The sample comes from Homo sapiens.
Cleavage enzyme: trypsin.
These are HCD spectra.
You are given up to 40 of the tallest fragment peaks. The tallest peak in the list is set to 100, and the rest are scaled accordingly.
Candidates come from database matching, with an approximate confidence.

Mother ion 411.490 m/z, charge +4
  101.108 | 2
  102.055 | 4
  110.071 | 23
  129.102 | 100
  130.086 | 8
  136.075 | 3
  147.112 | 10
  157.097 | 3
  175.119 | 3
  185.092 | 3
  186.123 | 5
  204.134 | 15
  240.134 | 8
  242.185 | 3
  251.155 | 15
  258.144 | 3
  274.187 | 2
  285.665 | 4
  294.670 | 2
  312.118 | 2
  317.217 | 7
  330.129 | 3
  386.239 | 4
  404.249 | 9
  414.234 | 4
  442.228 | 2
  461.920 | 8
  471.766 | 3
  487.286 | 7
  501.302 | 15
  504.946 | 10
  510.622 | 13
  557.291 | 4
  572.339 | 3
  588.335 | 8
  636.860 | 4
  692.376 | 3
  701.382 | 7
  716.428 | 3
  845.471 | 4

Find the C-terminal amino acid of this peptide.
Lysine, i.e. K.

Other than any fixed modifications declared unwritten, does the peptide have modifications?
No modification to report.

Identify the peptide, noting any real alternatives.
1. IKEEAVKEKSPSLGK: 99%

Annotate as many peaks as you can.
101.108 imm K; 102.055 imm E; 129.102 y(1)-H2O; 130.086 y(1)-NH3; 147.112 y(1); 157.097 internal-SP-CO; 185.092 internal-SP; 186.123 y(2)-H2O; 204.134 y(2); 240.134 internal-KE-H2O; 242.185 b(2); 251.155 y(5)^2; 258.144 internal-KE; 285.665 y(6)-H2O^2; 294.670 y(6)^2; 312.118 internal-EEA-H2O; 317.217 y(3); 330.129 internal-EEA; 386.239 y(4)-H2O; 404.249 y(4); 414.234 y(8)-H2O^2; 442.228 internal-EKSP; 487.286 y(9)^2; 501.302 y(5); 510.622 y(14)^3; 572.339 y(11)^2; 588.335 y(6); 636.860 y(12)^2; 692.376 y(13)-H2O^2; 701.382 y(13)^2; 716.428 y(7); 845.471 y(8)

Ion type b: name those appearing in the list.
b2.